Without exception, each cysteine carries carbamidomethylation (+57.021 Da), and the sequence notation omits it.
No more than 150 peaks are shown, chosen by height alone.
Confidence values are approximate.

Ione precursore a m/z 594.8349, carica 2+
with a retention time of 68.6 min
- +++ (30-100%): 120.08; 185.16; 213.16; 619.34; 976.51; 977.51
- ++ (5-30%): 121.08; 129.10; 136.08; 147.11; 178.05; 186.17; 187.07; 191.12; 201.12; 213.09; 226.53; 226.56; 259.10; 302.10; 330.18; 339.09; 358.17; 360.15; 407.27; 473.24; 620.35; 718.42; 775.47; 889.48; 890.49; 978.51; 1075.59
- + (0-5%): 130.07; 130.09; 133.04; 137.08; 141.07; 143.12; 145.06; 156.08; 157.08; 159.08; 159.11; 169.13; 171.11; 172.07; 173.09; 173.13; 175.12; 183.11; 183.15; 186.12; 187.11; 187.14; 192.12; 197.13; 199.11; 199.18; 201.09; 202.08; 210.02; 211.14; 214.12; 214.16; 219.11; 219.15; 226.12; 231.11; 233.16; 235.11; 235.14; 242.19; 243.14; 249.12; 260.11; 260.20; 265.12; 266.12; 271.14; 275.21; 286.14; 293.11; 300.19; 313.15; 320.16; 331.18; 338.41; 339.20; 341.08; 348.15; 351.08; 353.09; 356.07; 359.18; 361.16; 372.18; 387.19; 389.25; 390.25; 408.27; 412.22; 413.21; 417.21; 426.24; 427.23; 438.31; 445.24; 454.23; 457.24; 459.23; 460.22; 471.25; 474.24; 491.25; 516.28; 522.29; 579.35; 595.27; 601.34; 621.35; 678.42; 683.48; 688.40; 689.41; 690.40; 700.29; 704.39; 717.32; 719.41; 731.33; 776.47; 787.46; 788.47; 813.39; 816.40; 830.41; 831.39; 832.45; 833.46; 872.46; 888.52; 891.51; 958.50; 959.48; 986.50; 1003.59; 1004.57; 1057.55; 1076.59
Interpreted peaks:
- 120.08: F immonium
- 121.08: F immonium isotope
- 129.10: y1-H2O
- 130.09: y1-NH3
- 145.06: int SG
- 147.11: y1
- 159.11: int VS-CO
- 169.13: int VP-CO
- 172.07: int GN
- 185.16: a2
- 186.12: int NV-CO
- 186.17: a2 isotope
- 187.11: int VS
- 197.13: int VP
- 213.09: int PD
- 213.16: b2
- 214.12: int NV
- 214.16: b2 isotope
- 242.19: y2-H2O
- 259.10: int SGN
- 260.11: int SGN isotope
- 260.20: y2
- 271.14: int GNV
- 300.19: b3
- 339.20: b4-H2O
- 358.17: int VSGN
- 359.18: int VSGN isotope
- 360.15: int PDF
- 361.16: int PDF isotope
- 407.27: y3
- 408.27: y3 isotope
- 445.24: y8++
- 454.23: b5-NH3
- 459.23: int VPDF
- 471.25: b5
- 473.24: int PDFL
- 474.24: int PDFL isotope
- 522.29: y4
- 601.34: y5-H2O
- 619.34: y5
- 620.35: y5 isotope
- 621.35: y5 2nd isotope
- 718.42: y6
- 832.45: y7
- 833.46: y7 isotope
- 872.46: y8-NH3
- 889.48: y8
- 890.49: y8 isotope
- 958.50: y9-H2O
- 959.48: y9-NH3
- 976.51: y9
- 977.51: y9 isotope
- 978.51: y9 2nd isotope
- 1075.59: y10
- 1076.59: y10 isotope
Rank 1: IVSGNVPDFLK (99%)
Theoretical neutral mass: 1187.6550 Da
Mass error: +0.2 ppm
Share of listed intensity explained: 69%
Bond coverage: 10 of 10
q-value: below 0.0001
Source protein: ATPase with chaperone activity, ATP-binding subunit (Ferpe_0227, H9UA35)
Species: Fervidobacterium pennivorans
Neutral mass: 1187.655 Da
Order not shown by the fragments: none

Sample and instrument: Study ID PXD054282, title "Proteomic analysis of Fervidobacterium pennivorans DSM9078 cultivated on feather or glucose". The sample was obtained from Fervidobacterium pennivorans DSM 9078. Recorded for this sample: strain: DSM 9078; genome: CP003260. Enzyme: trypsin. Note that the instrument was Orbitrap Exploris 480.